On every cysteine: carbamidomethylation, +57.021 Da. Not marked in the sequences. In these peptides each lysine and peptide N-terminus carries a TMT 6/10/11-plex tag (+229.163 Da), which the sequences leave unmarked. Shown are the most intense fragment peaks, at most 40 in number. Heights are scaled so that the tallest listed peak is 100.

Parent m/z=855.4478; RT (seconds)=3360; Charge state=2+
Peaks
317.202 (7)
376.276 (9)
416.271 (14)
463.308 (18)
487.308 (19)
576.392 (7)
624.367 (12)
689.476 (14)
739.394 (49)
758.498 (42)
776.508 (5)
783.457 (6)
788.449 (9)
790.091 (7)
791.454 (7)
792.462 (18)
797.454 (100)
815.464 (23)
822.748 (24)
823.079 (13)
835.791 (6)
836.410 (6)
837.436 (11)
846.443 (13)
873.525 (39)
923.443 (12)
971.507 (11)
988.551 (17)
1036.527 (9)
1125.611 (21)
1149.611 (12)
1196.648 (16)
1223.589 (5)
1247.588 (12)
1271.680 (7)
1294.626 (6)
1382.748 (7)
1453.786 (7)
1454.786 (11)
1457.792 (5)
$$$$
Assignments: y1 (376.276) | y2 (463.308) | y3 (576.392) | y4 (689.476) | y6 (971.507) | y8 (1223.589) | y9 (1294.626) | b1 (317.202) | b2 (416.271) | b3 (487.308) | b4 (624.367) | b5 (739.394) | b9 (1247.588) | y5-98 (758.498) | y6-98 (873.525) | y7-98 (988.551) | y8-98 (1125.611) | y9-98 (1196.648) | b6-18 (836.410) | b7-98 (923.443) | b8-98 (1036.527) | b9-98 (1149.611) | parent-18(2+) (846.443)
Peptide: SVAHDDS[+79.9663]LISK
Reliability: 99%
Alternative assignments: none
Calculated monoisotopic mass: 1708.8803 Da; Precursor mass error: +0.5 ppm; Explained intensity: 58%; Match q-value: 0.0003

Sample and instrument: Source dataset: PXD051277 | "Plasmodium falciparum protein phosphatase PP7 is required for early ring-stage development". The sample was obtained from Plasmodium falciparum 3D7. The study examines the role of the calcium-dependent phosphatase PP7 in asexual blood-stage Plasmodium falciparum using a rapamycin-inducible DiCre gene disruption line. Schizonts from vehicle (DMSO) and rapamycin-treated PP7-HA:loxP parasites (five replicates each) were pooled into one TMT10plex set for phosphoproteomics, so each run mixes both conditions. Recorded for this sample: strain: 3D7 DiCre PP7-HA:loxP; material: schizonts (saponin-lysed parasite pellet); medium: RPMI 1640 with Albumax II in human erythrocytes; extract: SMOAC phosphopeptide enrichment, basic reversed-phase fractionation; tmt channels: vehicle (DMSO) vs rapamycin-induced PP7 disruption, 5 each; fraction: fraction 4. Proteins were digested with trypsin. Acquired on Orbitrap Eclipse with CID.